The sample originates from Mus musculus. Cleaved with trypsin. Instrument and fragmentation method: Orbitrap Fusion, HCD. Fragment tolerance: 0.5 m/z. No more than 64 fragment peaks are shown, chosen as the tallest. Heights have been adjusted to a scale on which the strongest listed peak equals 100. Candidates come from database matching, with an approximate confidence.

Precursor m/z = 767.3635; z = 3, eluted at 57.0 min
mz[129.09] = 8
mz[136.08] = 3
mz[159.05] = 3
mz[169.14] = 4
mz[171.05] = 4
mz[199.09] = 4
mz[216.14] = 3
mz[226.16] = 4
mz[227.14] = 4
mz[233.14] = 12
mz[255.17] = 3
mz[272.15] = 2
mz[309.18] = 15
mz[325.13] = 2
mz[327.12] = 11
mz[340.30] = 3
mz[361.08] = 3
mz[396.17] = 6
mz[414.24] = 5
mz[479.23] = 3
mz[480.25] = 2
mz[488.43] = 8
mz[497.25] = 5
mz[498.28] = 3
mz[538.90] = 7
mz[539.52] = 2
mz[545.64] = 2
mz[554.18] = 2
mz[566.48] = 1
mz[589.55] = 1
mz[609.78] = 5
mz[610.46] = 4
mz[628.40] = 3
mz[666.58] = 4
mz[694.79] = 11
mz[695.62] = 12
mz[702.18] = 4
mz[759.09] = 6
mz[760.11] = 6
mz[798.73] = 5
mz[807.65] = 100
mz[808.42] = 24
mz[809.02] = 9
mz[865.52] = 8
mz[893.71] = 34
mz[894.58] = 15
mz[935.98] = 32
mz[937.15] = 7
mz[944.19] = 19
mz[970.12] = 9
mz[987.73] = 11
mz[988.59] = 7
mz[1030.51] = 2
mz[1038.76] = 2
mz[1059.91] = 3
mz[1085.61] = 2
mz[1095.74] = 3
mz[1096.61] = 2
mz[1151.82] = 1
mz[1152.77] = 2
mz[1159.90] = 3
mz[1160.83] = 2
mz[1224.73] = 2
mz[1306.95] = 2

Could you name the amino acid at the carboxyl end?
Arginine (R)

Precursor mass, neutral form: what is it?
Subtract 1.00728 from the m/z and multiply the result by 3: 2299.069 Da.

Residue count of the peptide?
The peptide has 21 residues.

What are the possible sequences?
(pyro)-QSQSTGDPQGLQDRPSCFIPR [99%]

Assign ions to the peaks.
a2 171.05, b2 199.09, y2-NH3 255.17, y2 272.15, b3-H2O 309.18, b3 327.12, b4-H2O 396.17, b4 414.24, y8²⁺ 488.43, b5-H2O 497.25, y10²⁺ 609.78, y11²⁺ 666.58, y12²⁺ 694.79, y13²⁺ 759.09, y14²⁺ 807.65, y16²⁺ 893.71, y17²⁺ 944.19, y18²⁺ 987.73

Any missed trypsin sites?
Missed cleavages: none.